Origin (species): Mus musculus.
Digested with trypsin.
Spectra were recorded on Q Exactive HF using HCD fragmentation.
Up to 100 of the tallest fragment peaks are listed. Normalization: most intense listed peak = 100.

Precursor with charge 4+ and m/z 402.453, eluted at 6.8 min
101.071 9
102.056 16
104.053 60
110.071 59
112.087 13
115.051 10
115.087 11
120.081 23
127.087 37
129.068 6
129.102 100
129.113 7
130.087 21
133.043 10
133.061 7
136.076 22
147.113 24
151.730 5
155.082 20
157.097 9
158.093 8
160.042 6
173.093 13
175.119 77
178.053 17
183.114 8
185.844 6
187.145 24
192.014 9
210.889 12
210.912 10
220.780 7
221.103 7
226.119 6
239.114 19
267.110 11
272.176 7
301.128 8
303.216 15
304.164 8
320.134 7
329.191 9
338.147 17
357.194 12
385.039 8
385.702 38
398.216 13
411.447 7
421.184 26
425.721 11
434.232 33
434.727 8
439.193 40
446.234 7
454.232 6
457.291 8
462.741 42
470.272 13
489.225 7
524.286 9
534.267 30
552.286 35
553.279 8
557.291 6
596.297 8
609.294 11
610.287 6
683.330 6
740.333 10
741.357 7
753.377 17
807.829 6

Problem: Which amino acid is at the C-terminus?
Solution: R = arginine.

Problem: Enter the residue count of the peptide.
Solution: A total of 15 residues.

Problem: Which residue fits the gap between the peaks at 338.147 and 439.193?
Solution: A gap of 101.046 fits threonine (T), residue mass 101.048.

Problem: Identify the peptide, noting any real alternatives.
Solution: AEHTLMGPGGSTHRR - 0.99

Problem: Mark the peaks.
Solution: 175.119 = y1, 104.053 = imm M, 110.071 = imm H, 462.741 = y9²⁺, 439.193 = b4, 385.702 = y7²⁺, 127.087 = int GP-CO, 552.286 = b5, 434.232 = y8²⁺, 534.267 = b5-H2O, 421.184 = b4-H2O, 155.082 = int GP, 239.114 = int HT, 338.147 = b3, 753.377 = y7-NH3, 102.056 = imm E, 112.087 = imm R-NH3, 173.093 = a2, 357.194 = y6²⁺, 267.110 = int EH, 425.721 = y8-NH3²⁺, 740.333 = b7, 115.051 = int GG, 524.286 = a5, 158.093 = y1-NH3, 221.103 = int HT-H2O, 320.134 = b3-H2O, 129.113 = imm R, 454.232 = y9-NH3²⁺

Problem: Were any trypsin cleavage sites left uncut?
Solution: 1 found, after R14.

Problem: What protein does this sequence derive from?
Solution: ARF GTPase-activating protein GIT1 (Git1, Q68FF6), residues 497 to 511.

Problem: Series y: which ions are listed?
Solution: y1, y6, y7, y8 and y9.

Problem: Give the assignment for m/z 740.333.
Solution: The identity of the m/z 740.333 peak is b7: the first 7 residues (AEHTLMG), charge 1+.